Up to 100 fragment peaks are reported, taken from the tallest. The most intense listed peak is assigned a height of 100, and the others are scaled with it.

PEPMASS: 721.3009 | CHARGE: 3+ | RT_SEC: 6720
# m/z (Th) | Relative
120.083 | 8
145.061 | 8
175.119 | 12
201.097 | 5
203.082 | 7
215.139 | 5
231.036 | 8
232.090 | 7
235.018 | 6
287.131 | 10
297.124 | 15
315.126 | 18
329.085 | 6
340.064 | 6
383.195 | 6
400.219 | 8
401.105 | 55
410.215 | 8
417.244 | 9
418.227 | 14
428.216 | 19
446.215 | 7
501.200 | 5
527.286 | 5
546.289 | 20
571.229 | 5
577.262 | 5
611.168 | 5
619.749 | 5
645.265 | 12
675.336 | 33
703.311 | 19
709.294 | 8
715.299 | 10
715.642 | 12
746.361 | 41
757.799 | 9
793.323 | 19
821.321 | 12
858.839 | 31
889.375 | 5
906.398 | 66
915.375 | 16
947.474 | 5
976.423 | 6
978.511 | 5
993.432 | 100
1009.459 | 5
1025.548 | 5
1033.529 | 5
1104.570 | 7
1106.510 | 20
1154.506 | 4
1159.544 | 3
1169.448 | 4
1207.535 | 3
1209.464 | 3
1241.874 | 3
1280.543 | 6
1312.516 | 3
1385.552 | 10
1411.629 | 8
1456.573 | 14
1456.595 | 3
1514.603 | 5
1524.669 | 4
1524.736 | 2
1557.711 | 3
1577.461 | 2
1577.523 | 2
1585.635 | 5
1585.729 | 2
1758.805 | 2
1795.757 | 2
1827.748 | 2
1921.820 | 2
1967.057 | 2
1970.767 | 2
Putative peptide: SGSTIMAC(gsh)ISC(cam)AEELER
Conf.: 90%
Modified residues: glutathionylation on C8 and carbamidomethylation on C11; Mass error: +0.6 ppm; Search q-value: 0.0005; Measured neutral mass: 2160.881 Da
Interpreted peaks:
993.432: y_8
906.398: y_7
746.361: y_6
675.336: y_5
858.839: y_12(2+)
546.289: y_4
1106.510: y_9
793.323: y_11(2+)
428.216: b_5-H2O
315.126: b_4-H2O
915.375: y_13(2+)
175.119: y_1
287.131: y_2-NH3
715.299: parent-H2O(3+)
757.799: y_10(2+)
417.244: y_3
145.061: b_2
400.219: y_3-NH3
232.090: b_3
976.423: y_8-NH3
1585.635: y_11
889.375: y_7-NH3
1514.603: y_10
215.139: internal-TI
577.262: b_6
1169.448: b_9

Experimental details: Experimental condition: organism: Hordeum vulgare; strain: Golden Promise; material: embryo; extract: phosphopeptide enrichment (HAMMOC, titania). Cleaved with trypsin. The measurements were made on TripleTOF 5600.